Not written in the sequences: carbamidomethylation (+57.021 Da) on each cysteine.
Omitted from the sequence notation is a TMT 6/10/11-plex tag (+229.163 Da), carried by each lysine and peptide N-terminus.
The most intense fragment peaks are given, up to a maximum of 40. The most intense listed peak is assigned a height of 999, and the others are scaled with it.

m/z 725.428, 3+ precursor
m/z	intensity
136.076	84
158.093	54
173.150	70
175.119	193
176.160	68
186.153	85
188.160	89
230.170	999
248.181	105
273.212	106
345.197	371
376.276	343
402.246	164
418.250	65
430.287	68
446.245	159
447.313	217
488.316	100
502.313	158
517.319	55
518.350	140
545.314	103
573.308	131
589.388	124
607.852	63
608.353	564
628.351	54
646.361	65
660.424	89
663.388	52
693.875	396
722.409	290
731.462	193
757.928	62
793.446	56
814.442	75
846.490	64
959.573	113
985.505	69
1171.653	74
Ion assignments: y1 at 376.276; y2 at 447.313; y3 at 518.350; y4 at 589.388; y5 at 660.424; y6 at 731.462; y7 at 846.490; y8 at 959.573; y10 at 1171.653; b1 at 345.197; b2 at 446.245; b3 at 545.314; b4 at 646.361; b5^2 at 502.313; b7^2 at 608.353; b9^2 at 722.409; b10^2 at 757.928; b11^2 at 793.446; y2-NH3 at 430.287; b4-H2O at 628.351; a2 at 418.250; a3 at 517.319; whole tag at 230.170
Candidate sequences:
- DTVTKPDIDAAAAAK, 0.99
Formula: C87[13C]12H167N20[15N]3O30; Cleavages seen: 13 of 14; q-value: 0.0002; Neutral mass: 2173.262 Da; Order not fixed by the main ion series: P6-D7

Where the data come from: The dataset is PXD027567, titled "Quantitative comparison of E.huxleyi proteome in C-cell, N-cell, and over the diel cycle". Species sampled: Emiliania huxleyi. Enzyme: trypsin. Instrument: Q Exactive HF; fragmentation: HCD.